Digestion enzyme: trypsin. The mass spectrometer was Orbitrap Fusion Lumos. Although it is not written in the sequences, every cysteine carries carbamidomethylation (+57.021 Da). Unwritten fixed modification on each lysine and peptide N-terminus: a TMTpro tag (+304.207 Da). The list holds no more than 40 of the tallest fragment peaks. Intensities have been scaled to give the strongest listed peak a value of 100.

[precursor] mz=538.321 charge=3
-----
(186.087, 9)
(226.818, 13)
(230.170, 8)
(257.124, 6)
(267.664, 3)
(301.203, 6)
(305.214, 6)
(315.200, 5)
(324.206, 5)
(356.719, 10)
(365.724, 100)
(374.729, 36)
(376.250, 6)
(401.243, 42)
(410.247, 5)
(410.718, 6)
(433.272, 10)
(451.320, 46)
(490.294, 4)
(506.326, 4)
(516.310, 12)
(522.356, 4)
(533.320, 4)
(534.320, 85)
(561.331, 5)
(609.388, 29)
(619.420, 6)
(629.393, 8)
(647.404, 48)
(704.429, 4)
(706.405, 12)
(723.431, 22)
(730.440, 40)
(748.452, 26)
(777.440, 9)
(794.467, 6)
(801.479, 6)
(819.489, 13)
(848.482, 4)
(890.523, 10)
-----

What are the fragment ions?
186.087 [int(AN)], 257.124 [int(AAN)], 305.214 [cleaved tag], 376.250 [b1], 433.272 [b2], 451.320 [y1], 506.326 [a3], 516.310 [b3-H2O], 534.320 [b3], 609.388 [y3], 629.393 [b4-H2O], 647.404 [b4], 706.405 [y4-NH3], 723.431 [y4], 730.440 [b5-H2O], 748.452 [b5], 777.440 [y5-NH3], 794.467 [y5], 801.479 [b6-H2O], 819.489 [b6], 848.482 [y6-NH3], 890.523 [b7]

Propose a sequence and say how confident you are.
AGTITAANASK
Est. probability: 98%

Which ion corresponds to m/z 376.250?
Peak m/z 376.250 -> b1: the first residue (A), charge 1+.